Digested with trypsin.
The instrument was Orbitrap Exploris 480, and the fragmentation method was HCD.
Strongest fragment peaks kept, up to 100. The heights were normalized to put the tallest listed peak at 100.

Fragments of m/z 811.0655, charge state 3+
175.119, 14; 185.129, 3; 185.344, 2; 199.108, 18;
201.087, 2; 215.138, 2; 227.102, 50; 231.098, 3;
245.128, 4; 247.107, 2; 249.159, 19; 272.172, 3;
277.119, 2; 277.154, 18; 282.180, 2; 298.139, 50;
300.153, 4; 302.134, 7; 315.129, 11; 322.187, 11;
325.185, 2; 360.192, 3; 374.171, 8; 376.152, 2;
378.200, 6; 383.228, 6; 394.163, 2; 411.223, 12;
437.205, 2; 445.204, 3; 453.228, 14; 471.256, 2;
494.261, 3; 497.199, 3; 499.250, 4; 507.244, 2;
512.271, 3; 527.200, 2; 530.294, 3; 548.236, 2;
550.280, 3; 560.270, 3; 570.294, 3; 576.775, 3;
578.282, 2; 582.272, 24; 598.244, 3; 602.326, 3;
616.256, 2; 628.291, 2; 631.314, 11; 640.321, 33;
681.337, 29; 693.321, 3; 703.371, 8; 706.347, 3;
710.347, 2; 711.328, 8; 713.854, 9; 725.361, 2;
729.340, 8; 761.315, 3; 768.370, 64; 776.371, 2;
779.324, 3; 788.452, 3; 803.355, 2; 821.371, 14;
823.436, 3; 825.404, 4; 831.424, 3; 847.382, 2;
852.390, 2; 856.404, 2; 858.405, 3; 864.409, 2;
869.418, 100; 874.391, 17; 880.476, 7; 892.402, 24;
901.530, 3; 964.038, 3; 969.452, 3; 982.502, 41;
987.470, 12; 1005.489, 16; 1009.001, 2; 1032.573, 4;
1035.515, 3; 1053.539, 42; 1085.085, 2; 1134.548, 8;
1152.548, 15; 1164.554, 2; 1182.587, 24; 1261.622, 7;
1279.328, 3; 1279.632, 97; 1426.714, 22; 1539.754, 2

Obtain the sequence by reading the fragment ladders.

The 3+ precursor ion, m/z 811.0655, has neutral mass 2430.175 Da.

Beginning at water plus a proton (19.018), read the y ions from the C-terminus:
y1 175.119: +156.101 = R
y2 322.187: +147.068 = F
y3 453.228: +131.041 = M
y4 582.272: +129.044 = E
y5 681.337: +99.065 = V
y6 768.370: +87.033 = S
y7 869.418: +101.048 = T
y8 982.502: +113.084 = L/I
y9 1053.539: +71.037 = A
y10 1182.587: +129.048 = E
y11 1279.632: +97.045 = P
y12 1426.714: +147.082 = F
Last y ion to whole peptide (MH+): 1004.47 = a gap that this step does not resolve

Take a proton (1.007) as the start and read the b series from the N-terminus:
b2 277.154: +276.147 = a gap that may be L/I + Y (this step gives no order)
b3 378.200: +101.046 = T
b4 507.244: +129.044 = E
b5 578.282: +71.038 = A
b 706.347: +128.065 = a gap that may be Q, or A + G (this step gives no order)
b 821.371: +115.024 = D
b 892.402: +71.031 = A
b 1005.489: +113.087 = L/I
b 1152.548: +147.059 = F

Sequence with mass gaps: [276.147 Da]TEA[128.065 Da]DALFPEALTSVEMFR. Read L as L or I.

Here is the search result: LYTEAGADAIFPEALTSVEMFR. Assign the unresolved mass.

276.147 Da is LY, whose residues add up to 276.147.
128.065 Da is GA, whose residues add up to 128.059.
Calculated mass 2430.178 Da; observed 2430.175 Da.

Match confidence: 99%
Ion assignments: 175.119 = y1; 322.187 = y2; 453.228 = y3; 582.272 = y4; 681.337 = y5; 768.370 = y6; 869.418 = y7; 982.502 = y8; 1053.539 = y9; 1182.587 = y10; 1279.632 = y11; 640.321 = y11++; 1426.714 = y12; 713.854 = y12++; 277.154 = b2; 378.200 = b3; 507.244 = b4; 578.282 = b5; 706.347 = b7; 821.371 = b8; 892.402 = b9; 1005.489 = b10; 1152.548 = b11; 852.390 = y7-NH3; 1261.622 = y11-H2O; 631.314 = y11-H2O++; 360.192 = b3-H2O; 560.270 = b5-H2O; 803.355 = b8-H2O; 874.391 = b9-H2O; 987.470 = b10-H2O; 1134.548 = b11-H2O; 249.159 = a2; 864.409 = a9; 185.129 = int. AI; 199.108 = int. PE-CO; 201.087 = int. EA; 215.138 = int. LT; 227.102 = int. PE; 231.098 = int. TE; 245.128 = int. FP; 298.139 = int. PEA; 300.153 = int. DAI; 302.134 = int. TEA; 315.129 = int. AGAD; 374.171 = int. FPE; 376.152 = int. YTE-H2O; 394.163 = int. YTE; 411.223 = int. PEAL; 512.271 = int. PEALT